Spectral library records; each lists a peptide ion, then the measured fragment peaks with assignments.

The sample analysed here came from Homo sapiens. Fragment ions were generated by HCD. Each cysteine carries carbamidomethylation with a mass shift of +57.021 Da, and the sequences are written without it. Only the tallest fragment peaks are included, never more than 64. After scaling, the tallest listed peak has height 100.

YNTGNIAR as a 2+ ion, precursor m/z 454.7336
102.056 5; 110.072 10; 115.087 6; 117.103 7; 119.050 5; 120.081 10;
129.066 3; 129.103 10; 130.087 6; 136.076 100 "Y immonium"; 143.082 4; 143.118 3;
147.044 4; 147.113 9; 155.081 7; 158.093 4 "y1-NH3"; 173.129 3; 175.119 22 "y1";
186.124 3; 191.085 4; 211.021 3; 211.108 4; 216.098 3 "int. NT"; 219.080 6;
222.154 8; 228.135 9 "int. NI"; 233.093 19; 246.157 10 "y2"; 250.119 4 "a2"; 261.087 8 "b2-NH3";
273.120 3 "int. NTG"; 278.114 13 "b2"; 294.179 2; 304.162 21; 305.182 8; 307.176 4 "y6-H2O 2+";
322.174 3; 341.686 5; 344.698 3; 359.241 6 "y3"; 364.197 6 "y7-H2O 2+"; 366.149 4;
396.188 4; 419.191 4; 424.219 3; 433.257 3; 437.216 4; 446.233 13;
468.247 10; 471.875 6; 473.284 10 "y4"; 518.259 4; 530.306 26 "y5"; 579.279 5;
597.290 8; 613.343 3 "y6-H2O"; 631.354 53 "y6"; 641.339 3; 681.321 25; 710.371 7;
727.386 9 "y7-H2O"; 728.370 16 "y7-NH3"; 745.397 26 "y7"; 792.354 4
Posterior probability: 99%

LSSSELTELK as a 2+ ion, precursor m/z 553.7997
120.081 3; 123.045 2; 125.107 5; 128.107 2; 129.065 1; 129.102 6 "y1-H2O";
130.086 3 "y1-NH3"; 135.234 2; 147.076 3 "int. SS-CO"; 147.112 9 "y1"; 155.117 9; 157.060 3 "int. SS-H2O";
157.133 2; 166.902 2; 173.128 48 "a2"; 175.072 3 "int. SS"; 183.112 12 "b2-H2O"; 187.071 2;
199.071 2; 201.123 29 "b2"; 213.087 2; 216.097 5; 260.197 21 "y2"; 270.144 6 "b3-H2O";
284.006 3; 286.102 6; 290.118 2; 308.466 2; 326.171 3 "int. ELT-H2O"; 344.182 4 "int. ELT";
371.226 3 "y3-H2O"; 389.239 6 "y3"; 435.729 5; 444.734 5 "y8-H2O 2+"; 453.962 2; 454.970 11;
455.964 2; 462.971 3; 464.961 3; 478.975 3; 479.245 4; 490.287 18 "y4";
496.979 10; 499.285 10; 519.279 3; 524.230 3; 603.371 28 "y5"; 629.272 3;
632.362 4; 634.322 3; 651.300 3; 666.447 3; 692.698 3; 716.322 3;
732.405 23 "y6"; 819.445 33 "y7"; 854.182 3; 891.445 4; 906.476 100 "y8"; 908.472 4;
957.482 12; 975.495 6 "y9-H2O"; 993.507 68 "y9"; 1003.489 5
Posterior probability: 99%

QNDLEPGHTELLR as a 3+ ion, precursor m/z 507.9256
110.071 23 "H immonium"; 167.092 4 "int. GH-CO"; 175.118 14 "y1"; 181.060 8; 185.165 3; 195.087 4 "int. GH";
198.087 5; 201.123 12 "int. DL-CO"; 209.055 3; 215.138 3 "int. LE-CO"; 225.098 6 "b2-H2O"; 226.082 16 "b2-NH3";
229.093 3; 229.118 5 "int. DL"; 230.077 3 "int. ND"; 243.133 5 "int. LE"; 262.150 6; 264.144 3;
288.202 4 "y2"; 292.139 6 "int. PGH"; 323.098 3; 324.081 9; 340.124 9 "b3-H2O"; 341.108 25 "b3-NH3";
343.160 3 "int. NDL"; 375.177 5; 375.715 25 "y6-H2O 2+"; 384.720 33 "y6 2+"; 391.160 10; 401.285 12 "y3";
403.169 4; 404.226 12 "y7-H2O 2+"; 409.170 19; 413.230 14 "y7 2+"; 418.224 3; 423.199 7;
426.197 10; 437.201 5; 452.752 29 "y8-H2O 2+"; 453.195 5; 453.263 6; 454.193 5 "b4-NH3";
461.757 100 "y8 2+"; 495.919 26; 501.922 40 "p-H2O 3+"; 504.219 3; 517.273 57 "y9-H2O 2+"; 526.278 3 "y9 2+";
530.328 21 "y4"; 582.250 20 "b5-H2O"; 582.820 3 "y10 2+"; 583.245 4; 591.273 4; 631.376 62 "y5";
638.286 8; 640.333 8 "y11 2+"; 641.361 4; 736.322 10 "b7-H2O"; 768.433 9 "y6"; 785.357 3;
803.421 5; 825.456 17 "y7"; 922.508 31 "y8"; 1051.548 3 "y9"
Posterior probability: 99%

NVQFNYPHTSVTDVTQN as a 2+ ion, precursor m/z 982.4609
101.072 40 "Q immonium"; 110.072 12 "H immonium"; 119.082 16; 129.103 20; 138.055 15; 169.098 10;
175.119 9; 186.124 100 "a2"; 195.077 12; 204.088 12; 212.103 9 "int. TQ-H2O"; 214.119 55 "b2";
226.083 11; 227.067 25; 228.134 10 "int. VQ"; 230.114 100 "int. TQ"; 231.145 10; 243.109 60 "y2-H2O";
244.093 46 "y2-NH3"; 261.120 51 "y2"; 276.134 12 "int. QF"; 284.088 14; 325.151 8 "b3-NH3"; 342.178 63 "b3";
345.141 33 "y3-NH3"; 362.168 39 "y3"; 373.152 8; 390.179 13 "int. QFN"; 489.247 12 "b4"; 586.263 10 "b5-NH3";
603.291 10 "b5"; 645.794 11; 738.340 25 "y13 2+"; 749.329 10 "b6-NH3"; 752.346 9 "b13 2+"; 766.349 17 "b6";
837.410 17; 878.431 10; 901.408 10; 920.447 16; 938.461 11; 1000.471 12 "b8";
1066.514 10; 1083.501 8 "b9-H2O"; 1101.520 16 "b9"; 1162.519 15; 1181.548 9 "y11-NH3"; 1198.572 27 "y11";
1261.584 10; 1273.555 10; 1287.610 14 "b11"; 1290.572 9; 1344.613 12 "y12-NH3"; 1362.649 11;
1389.652 12; 1451.783 10; 1475.669 10 "y13"; 1486.663 10 "b13-NH3"; 1490.691 10; 1503.690 31 "b13";
1602.753 26 "b14"; 1622.742 10 "y14"; 1685.791 12 "b15-H2O"; 1703.806 10 "b15"
Posterior probability: 99%

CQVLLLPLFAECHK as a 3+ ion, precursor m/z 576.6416
102.055 15 "E immonium"; 110.072 9 "H immonium"; 120.081 43 "F immonium"; 129.103 8 "y1-H2O"; 130.086 6 "y1-NH3"; 133.043 23 "a1";
136.076 10; 147.113 12 "y1"; 155.118 6; 178.065 35; 181.061 8; 183.114 8;
183.149 66 "int. LP-CO"; 185.165 8 "int. VL-CO"; 198.087 7; 199.181 12 "int. LL-CO"; 200.139 47 "int. QV-CO"; 211.144 48 "int. LP";
213.160 21 "int. VL"; 227.175 21 "int. LL"; 228.135 13 "int. QV"; 266.162 7 "y2-H2O"; 272.069 12 "b2-NH3"; 284.172 14 "y2";
289.096 46 "b2"; 298.097 5 "int. CH"; 310.176 9; 325.187 5; 326.243 21 "int. VLL"; 358.213 5 "int. PLF";
360.168 7 "a3"; 371.138 6 "b3-NH3"; 374.207 6; 388.165 33 "b3"; 396.178 11 "y6 2+"; 402.180 5;
412.738 7; 437.274 6; 441.218 7; 444.202 18 "y3"; 484.223 5 "b4-NH3"; 501.248 100 "b4";
557.790 12 "y9 2+"; 569.314 6; 570.255 12; 573.246 14 "y4"; 586.338 8 "a5"; 597.308 10 "b5-NH3";
614.333 42 "b5"; 644.282 39 "y5"; 669.328 19; 699.422 5 "a6"; 710.396 8 "b6-NH3"; 719.328 7;
727.418 37 "b6"; 782.411 8; 791.350 78 "y6"; 855.377 5; 873.396 5; 904.435 24 "y7";
911.454 6; 1001.488 69 "y8"; 1114.580 5 "y9"; 1290.591 8
Posterior probability: 90%